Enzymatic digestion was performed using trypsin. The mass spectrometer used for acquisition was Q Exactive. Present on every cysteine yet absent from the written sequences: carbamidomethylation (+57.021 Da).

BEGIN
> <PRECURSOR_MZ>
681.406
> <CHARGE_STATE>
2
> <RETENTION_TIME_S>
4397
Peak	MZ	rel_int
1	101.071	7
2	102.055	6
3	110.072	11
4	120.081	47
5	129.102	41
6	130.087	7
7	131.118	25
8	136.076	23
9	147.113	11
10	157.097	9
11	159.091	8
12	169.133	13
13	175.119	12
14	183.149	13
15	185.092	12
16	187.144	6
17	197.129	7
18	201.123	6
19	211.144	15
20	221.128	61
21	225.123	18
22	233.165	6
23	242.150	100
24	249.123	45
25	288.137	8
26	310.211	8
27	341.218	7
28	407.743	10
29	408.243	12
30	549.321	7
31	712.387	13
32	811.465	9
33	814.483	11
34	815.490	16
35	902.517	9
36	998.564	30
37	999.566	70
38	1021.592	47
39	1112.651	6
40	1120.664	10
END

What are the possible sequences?
1) LQVPLVYSTLTK: 0.99

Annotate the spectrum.
242.150 is b_2; 1021.592 is y_9; 129.102 is y_1-H2O; 136.076 is Y immonium; 225.123 is b_2-NH3; 712.387 is y_6; 147.113 is y_1; 1120.664 is y_10; 811.465 is y_7; 310.211 is int. VPL; 130.087 is y_1-NH3; 549.321 is y_5; 341.218 is b_3; 101.071 is Q immonium

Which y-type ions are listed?
y1, y5, y6, y7, y9 and y10.

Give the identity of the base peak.
The signal at m/z 242.150 is annotated b_2: the first 2 residues (LQ), charge 1+.

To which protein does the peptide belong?
Peptidase C14 caspase domain-containing protein (DPMN_182361, A0A9D4I2I5), residues 294 to 305.